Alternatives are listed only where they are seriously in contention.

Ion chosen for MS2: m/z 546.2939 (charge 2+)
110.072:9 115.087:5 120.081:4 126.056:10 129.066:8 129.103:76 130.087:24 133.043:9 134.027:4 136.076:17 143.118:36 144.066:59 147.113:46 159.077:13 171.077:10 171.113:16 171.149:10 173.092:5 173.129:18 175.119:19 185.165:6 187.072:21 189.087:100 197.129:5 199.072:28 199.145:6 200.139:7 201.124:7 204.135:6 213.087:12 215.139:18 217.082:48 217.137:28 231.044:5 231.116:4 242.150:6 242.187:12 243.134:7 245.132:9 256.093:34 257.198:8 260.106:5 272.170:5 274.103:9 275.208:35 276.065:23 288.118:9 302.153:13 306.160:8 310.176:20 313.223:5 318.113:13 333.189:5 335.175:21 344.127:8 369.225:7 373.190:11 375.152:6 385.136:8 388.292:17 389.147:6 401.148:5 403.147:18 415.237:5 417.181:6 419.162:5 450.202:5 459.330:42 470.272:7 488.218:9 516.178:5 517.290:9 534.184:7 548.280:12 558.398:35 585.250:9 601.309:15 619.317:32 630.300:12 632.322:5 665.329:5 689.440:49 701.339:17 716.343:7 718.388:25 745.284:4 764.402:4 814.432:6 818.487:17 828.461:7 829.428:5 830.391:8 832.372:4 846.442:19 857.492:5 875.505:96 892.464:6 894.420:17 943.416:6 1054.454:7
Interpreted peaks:
147.113: y1 +K
275.208: y2 +K
388.292: y3 +L
459.330: y4 +A
558.398: y5 +V
689.440: y6 +M
818.487: y7 +E
875.505: y8 +G
217.082: b2 +DT
274.103: b3 +G
403.147: b4 +E
534.184: b5 +M
129.103: y1-H2O
130.087: y1-NH3
257.198: y2-H2O
857.492: y8-H2O
199.072: b2-H2O
256.093: b3-H2O
385.136: b4-H2O
516.178: b5-H2O
189.087: a2
375.152: a4
288.118: TGE internal
302.153: MVA internal
313.223: ALK internal
318.113: GEM internal
415.237: MVAL internal
417.181: GEMV internal
419.162: TGEM internal
Ranked matches:
- DTGEMVALKK - 99%
Mods: none | Mass error: +3.7 ppm | Explained intensity: 49% | Cleavages seen: 8 of 9 | Species: Homo sapiens | Measured neutral mass: 1090.573 Da

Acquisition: Sample organism: Homo sapiens. Sample conditions: strain: HEK293T; material: cells; method: Q Exactive, data-dependent MS/MS. Enzyme: trypsin. Fragmentation method: HCD.